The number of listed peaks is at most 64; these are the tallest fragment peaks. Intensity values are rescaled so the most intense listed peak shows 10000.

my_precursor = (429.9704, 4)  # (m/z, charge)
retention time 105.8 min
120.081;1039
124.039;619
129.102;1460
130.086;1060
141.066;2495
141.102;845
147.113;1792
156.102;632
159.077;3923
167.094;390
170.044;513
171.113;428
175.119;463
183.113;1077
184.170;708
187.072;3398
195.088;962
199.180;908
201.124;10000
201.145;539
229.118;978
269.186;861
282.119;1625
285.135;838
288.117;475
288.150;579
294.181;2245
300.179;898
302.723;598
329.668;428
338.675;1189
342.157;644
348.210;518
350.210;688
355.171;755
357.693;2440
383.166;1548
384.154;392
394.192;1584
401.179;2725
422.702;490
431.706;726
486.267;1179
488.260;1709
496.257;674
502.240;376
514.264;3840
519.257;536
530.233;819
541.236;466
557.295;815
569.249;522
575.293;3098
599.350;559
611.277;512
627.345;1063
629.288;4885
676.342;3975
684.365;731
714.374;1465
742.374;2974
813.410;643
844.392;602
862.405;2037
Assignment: DLERDLIGETSGHFK
Confidence in the match: almost certain
Other contenders: nothing close
Modifications: none
Chemical formula: C74H117N21O26
Calculated mass: 1715.8479 Da
Intensity explained: 74%
Source protein: Annexin (nex-2, Q27512)
Protein's organism: Caenorhabditis elegans
Order taken from the database: D1-L2, E3-R4, G8-E9, G12-H13
Peak annotations: immonium F at 120.081, y1-H2O+ at 129.102, y1-NH3+ at 130.086, y1+ at 147.113, GE-CO internal at 159.077, GH-CO internal at 167.094, IG internal at 171.113, GE internal at 187.072, GH internal at 195.088, a2+ at 201.124, b2+ at 229.118, SGH internal at 282.119, HF internal at 285.135, GET internal at 288.117, y5++ at 288.150, y2+ at 294.181, y6-H2O++ at 329.668, y6++ at 338.675, GHF internal at 342.157, TSGH internal at 383.166, y7-H2O++ at 394.192, ERD internal at 401.179, y8-H2O++ at 422.702, y8++ at 431.706, a4+ at 486.267, y4+ at 488.260, b4+ at 514.264, y5+ at 575.293, b5-H2O+ at 611.277, b5+ at 629.288, y6+ at 676.342, a6+ at 714.374, b6+ at 742.374, y8-H2O+ at 844.392, y8+ at 862.405

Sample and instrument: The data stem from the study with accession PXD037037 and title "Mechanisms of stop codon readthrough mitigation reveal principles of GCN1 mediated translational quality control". Species in the dataset: Caenorhabditis elegans and Homo sapiens. The protease here was trypsin. Instrument: Q Exactive HF, HCD.